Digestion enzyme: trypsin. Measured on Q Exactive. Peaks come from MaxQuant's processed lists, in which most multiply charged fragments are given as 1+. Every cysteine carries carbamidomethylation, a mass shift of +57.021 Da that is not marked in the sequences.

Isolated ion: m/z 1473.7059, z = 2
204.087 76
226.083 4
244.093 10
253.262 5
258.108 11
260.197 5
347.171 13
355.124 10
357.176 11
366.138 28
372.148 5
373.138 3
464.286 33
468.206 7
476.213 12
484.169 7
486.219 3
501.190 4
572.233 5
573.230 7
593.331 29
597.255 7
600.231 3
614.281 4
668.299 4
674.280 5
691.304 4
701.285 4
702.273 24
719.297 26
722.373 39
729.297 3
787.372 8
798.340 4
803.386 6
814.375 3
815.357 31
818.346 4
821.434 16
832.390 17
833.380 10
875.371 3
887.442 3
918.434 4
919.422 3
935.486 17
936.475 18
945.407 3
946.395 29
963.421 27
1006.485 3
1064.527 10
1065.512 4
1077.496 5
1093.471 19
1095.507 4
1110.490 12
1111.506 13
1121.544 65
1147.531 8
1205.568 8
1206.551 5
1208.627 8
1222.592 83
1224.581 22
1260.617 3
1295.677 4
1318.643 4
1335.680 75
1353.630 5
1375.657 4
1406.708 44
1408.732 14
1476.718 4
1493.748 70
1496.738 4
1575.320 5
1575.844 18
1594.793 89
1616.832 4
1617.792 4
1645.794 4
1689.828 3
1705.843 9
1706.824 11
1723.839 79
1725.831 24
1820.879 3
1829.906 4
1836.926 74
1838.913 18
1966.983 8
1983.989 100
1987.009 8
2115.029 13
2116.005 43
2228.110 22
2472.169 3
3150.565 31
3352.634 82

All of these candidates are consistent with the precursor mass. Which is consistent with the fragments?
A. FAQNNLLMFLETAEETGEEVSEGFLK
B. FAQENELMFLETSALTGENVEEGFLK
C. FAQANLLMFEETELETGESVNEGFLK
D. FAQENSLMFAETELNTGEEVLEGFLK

Answer: B
Matched fragment ions of the b and y series: 5 for A, 24 for B, 4 for C and 6 for D.

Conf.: 99%
Marked peaks: 226.083 = EN-H2O internal | 244.093 = EN internal | 258.108 = QE internal | 260.197 = y2 | 347.171 = b3 | 357.176 = NEL internal | 372.148 = QEN internal | 464.286 = y4 | 476.213 = b4 | 486.219 = ENEL internal | 501.190 = QENE internal | 573.230 = b5-NH3 | 593.331 = y5 | 691.304 = a6 | 701.285 = b6-H2O | 702.273 = b6-NH3 | 719.297 = b6 | 722.373 = y6 | 814.375 = b7-H2O | 815.357 = b7-NH3 | 821.434 = y7 | 832.390 = b7 | 935.486 = y8 | 945.407 = b8-H2O | 946.395 = b8-NH3 | 963.421 = b8 | 1064.527 = y9 | 1093.471 = b9-NH3 | 1110.490 = b9 | 1121.544 = y10 | 1205.568 = b10-H2O | 1206.551 = b10-NH3 | 1222.592 = y11 | 1318.643 = y12-NH3 | 1335.680 = y12 | 1406.708 = y13 | 1476.718 = y14-NH3 | 1493.748 = y14 | 1594.793 = y15 | 1705.843 = y16-H2O | 1706.824 = b15-H2O | 1723.839 = y16 | 1836.926 = y17 | 1966.983 = y18-NH3 | 1983.989 = y18 | 2115.029 = y19 | 2228.110 = y20